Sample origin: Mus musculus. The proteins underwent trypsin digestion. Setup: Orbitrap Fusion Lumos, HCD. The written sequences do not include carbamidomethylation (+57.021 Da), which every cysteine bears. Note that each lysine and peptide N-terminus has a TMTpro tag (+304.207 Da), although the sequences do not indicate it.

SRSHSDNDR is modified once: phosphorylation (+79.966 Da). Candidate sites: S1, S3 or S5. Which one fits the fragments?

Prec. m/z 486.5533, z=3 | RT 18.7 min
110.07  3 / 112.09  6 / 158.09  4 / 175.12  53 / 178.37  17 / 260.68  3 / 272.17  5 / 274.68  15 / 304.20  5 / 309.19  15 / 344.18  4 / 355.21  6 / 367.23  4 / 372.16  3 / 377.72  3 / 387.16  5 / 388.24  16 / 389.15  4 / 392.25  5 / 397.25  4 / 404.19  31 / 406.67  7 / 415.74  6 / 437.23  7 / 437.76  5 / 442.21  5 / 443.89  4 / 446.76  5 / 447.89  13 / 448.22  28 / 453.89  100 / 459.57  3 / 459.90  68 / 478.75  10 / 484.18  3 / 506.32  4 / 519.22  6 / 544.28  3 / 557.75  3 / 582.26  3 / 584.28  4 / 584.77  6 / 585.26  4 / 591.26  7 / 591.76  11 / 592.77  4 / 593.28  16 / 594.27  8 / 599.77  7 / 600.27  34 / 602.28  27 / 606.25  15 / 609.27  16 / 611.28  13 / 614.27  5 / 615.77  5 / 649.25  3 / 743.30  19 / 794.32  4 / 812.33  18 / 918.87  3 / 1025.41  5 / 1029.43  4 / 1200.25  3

Checked against b2++ at 274.68 and b1 at 392.25: S3 fits, no fit for S1. The modification must be on S3, not on S5, to fit y6++ at 372.16, y5 at 606.25 and y6 at 743.30. Localized to S3: SRS[+79.9663]HSDNDR.

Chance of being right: 0.98
Assigned peaks:
- y1, 175.12
- y3, 404.19
- y4, 519.22
- y5, 606.25
- y6, 743.30
- y6++, 372.16
- b1, 392.25
- b2++, 274.68
- y1-NH3, 158.09
- y3-NH3, 387.16
- y7-H3PO4, 812.33
- y7-H3PO4++, 406.67
- b3-H3PO4++, 309.19
- b4-H3PO4++, 377.72
- b6-H3PO4++, 478.75
- b8-H3PO4++, 593.28
- p-H3PO4+++, 453.89
- H immonium, 110.07
- R-NH3 immonium, 112.09